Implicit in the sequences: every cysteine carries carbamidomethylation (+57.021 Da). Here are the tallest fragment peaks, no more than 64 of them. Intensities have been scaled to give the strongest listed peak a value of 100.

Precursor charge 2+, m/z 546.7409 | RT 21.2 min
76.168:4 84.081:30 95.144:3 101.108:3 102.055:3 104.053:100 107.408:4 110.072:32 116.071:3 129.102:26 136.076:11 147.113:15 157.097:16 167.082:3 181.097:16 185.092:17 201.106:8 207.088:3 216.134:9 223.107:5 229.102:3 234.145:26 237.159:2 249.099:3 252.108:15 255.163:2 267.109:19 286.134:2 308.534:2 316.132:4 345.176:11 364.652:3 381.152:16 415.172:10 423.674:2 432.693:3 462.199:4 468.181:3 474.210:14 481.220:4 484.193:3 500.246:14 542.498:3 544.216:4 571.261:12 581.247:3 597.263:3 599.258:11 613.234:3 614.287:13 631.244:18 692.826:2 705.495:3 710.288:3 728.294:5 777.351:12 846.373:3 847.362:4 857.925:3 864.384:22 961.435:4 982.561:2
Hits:
#1 MPSYNHESK [99%]
Mods: none
Precursor mass error: -3.1 ppm
Intensity explained: 80%
Ion assignments:
- 147.113: y1
- 234.145: y2
- 500.246: y4
- 614.287: y5
- 777.351: y6
- 864.384: y7
- 432.693: y7 2+
- 961.435: y8
- 481.220: y8 2+
- 229.102: b2
- 316.132: b3
- 129.102: y1-H2O
- 216.134: y2-H2O
- 345.176: y3-H2O
- 597.263: y5-NH3
- 846.373: y7-H2O
- 847.362: y7-NH3
- 201.106: a2
- 157.097: int(PS-CO)
- 167.082: int(PS-H2O)
- 185.092: int(PS)
- 249.099: int(HE-H2O)
- 252.108: int(NH)
- 267.109: int(HE)
- 381.152: int(NHE)
- 415.172: int(YNH)
- 462.199: int(PSYN)
- 468.181: int(NHES)
- 544.216: int(YNHE)
- 599.258: int(PSYNH)
- 728.294: int(PSYNHE)
- 84.081: K-NH3 immonium
- 101.108: K immonium
- 102.055: E immonium
- 104.053: M immonium
- 110.072: H immonium
- 136.076: Y immonium

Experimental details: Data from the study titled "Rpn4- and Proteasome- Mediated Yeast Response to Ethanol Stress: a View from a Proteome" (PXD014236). Sample origin: Saccharomyces cerevisiae. Baker's yeast strains (wild type, RPN4 deletion, and reduced-proteasome PRE1 promoter mutant) were exposed briefly to ethanol. The proteomes were compared to see how the ubiquitin-proteasome system and Rpn4 shape the ethanol stress response. Recorded for this sample: medium: YPD. The proteins were cleaved with trypsin. Instrument used: Q Exactive HF.